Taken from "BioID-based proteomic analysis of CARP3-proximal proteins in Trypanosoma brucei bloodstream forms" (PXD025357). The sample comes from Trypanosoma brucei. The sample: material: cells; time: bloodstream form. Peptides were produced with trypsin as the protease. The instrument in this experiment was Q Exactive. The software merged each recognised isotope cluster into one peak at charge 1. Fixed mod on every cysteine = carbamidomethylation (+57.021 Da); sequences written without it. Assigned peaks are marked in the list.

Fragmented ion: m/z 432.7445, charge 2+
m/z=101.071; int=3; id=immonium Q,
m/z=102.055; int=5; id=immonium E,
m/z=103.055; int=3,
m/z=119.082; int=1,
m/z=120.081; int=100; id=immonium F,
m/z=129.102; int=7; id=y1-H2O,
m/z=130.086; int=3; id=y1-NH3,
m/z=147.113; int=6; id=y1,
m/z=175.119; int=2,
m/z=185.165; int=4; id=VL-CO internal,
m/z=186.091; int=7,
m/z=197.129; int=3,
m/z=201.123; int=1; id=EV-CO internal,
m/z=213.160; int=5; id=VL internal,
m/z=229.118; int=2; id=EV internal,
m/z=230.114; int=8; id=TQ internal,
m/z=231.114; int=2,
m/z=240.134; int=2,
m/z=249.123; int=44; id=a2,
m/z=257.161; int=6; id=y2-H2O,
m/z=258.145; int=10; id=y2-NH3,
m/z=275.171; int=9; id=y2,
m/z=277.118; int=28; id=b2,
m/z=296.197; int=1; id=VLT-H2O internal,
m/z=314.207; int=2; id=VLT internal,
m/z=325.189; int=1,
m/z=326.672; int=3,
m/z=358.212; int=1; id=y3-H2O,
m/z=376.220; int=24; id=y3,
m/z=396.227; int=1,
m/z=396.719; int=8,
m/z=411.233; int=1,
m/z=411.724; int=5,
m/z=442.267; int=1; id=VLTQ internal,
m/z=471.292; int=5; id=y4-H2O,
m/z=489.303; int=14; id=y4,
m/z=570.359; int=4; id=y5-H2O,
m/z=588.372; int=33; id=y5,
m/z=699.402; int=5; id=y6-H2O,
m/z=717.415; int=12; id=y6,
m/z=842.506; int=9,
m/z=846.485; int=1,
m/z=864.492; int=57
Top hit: FEVLTQK (0.99)
Modifications: none
Calculated mass: 863.4753 Da
Error: -0.9 ppm
Bond coverage: 6 of 6
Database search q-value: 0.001
Protein match: Variant surface glycoprotein MITAT 1.2 (P26332)
Order not shown by the fragments: none